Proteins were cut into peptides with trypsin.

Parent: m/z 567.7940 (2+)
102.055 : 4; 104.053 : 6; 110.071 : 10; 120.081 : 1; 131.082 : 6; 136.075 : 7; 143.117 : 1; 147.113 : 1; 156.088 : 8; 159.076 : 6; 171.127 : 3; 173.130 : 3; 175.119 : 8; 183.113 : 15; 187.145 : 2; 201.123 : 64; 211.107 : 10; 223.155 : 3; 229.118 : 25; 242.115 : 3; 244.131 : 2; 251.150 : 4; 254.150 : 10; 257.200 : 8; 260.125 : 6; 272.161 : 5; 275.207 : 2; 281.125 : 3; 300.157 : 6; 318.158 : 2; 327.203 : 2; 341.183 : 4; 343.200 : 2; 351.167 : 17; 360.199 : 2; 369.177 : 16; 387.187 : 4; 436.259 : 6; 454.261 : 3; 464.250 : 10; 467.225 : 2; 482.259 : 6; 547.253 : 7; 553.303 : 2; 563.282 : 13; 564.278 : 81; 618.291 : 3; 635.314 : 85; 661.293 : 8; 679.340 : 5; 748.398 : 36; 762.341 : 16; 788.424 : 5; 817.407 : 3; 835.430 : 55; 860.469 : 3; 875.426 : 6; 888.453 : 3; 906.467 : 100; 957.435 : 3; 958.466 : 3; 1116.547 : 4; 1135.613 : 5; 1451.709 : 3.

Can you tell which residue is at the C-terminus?
Arginine (R)

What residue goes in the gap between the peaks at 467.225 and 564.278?
Observed 97.053, residue mass 97.053, matched to proline (P).

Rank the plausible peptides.
  EVASLAPYER	0.99

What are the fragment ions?
906.467 -> y8; 635.314 -> y5; 564.278 -> y4; 201.123 -> a2; 835.430 -> y7; 748.398 -> y6; 229.118 -> b2; 369.177 -> b4-H2O; 211.107 -> b2-H2O; 175.119 -> y1; 136.075 -> Imm-Y; 547.253 -> y4-NH3; 159.076 -> int. AS; 482.259 -> b5-H2O; 131.082 -> int. AS-CO; 300.157 -> b3; 272.161 -> a3; 387.187 -> b4; 102.055 -> a1; 888.453 -> y8-H2O; 618.291 -> y5-NH3; 553.303 -> b6-H2O; 467.225 -> y3; 318.158 -> y5++; 343.200 -> int. ASLA

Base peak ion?
The peak at m/z 906.467 belongs to y8, i.e. the last 8 residues (ASLAPYER), charge 1+.

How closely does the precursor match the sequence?
Since the calculated m/z is 567.7931, the error works out to +1.5 ppm.

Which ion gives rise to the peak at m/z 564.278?
The ion at m/z 564.278 is y4, corresponding to the last 4 residues (PYER), charge 1+.

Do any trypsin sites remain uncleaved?
No site was missed.